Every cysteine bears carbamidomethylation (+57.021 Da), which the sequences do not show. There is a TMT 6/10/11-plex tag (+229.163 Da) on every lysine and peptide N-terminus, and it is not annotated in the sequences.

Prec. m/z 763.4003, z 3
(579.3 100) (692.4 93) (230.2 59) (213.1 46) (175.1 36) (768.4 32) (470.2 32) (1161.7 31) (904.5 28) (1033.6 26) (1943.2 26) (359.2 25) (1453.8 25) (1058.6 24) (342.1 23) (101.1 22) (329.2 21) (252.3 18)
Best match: VSYIPDEQITQGPENGRR
Estimated probability: 0.90
PTMs: only the fixed ones; Matched intensity: 55%; Bond coverage: 7 of 17; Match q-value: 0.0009; Protein: Insulin-like growth factor 2 mRNA-binding protein 1 (Igf2bp1, O88477); Protein positions: 151-168; Organism: Mus musculus; Observed mass: 2287.179 Da; Order taken from the database: S2-Y3, P5-D6, I9-R17
Matched peaks: 175.1 -> y1; 329.2 -> b1; 579.3 -> b3; 692.4 -> b4; 904.5 -> b6; 1033.6 -> b7; 1161.7 -> b8; 768.4 -> y7-NH3

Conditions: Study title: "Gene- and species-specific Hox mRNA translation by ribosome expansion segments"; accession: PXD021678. Sample species: Mus musculus. Recorded for this sample: strain: FVB; material: embryo lysate; time: embryonic day 11.5; extract: 4xS1m aptamer RNA pulldown, RNase A eluate. Proteins were proteolysed with trypsin. Acquisition details: instrument LTQ Orbitrap Elite, fragmentation HCD. Fragment tolerance: 0.5 m/z.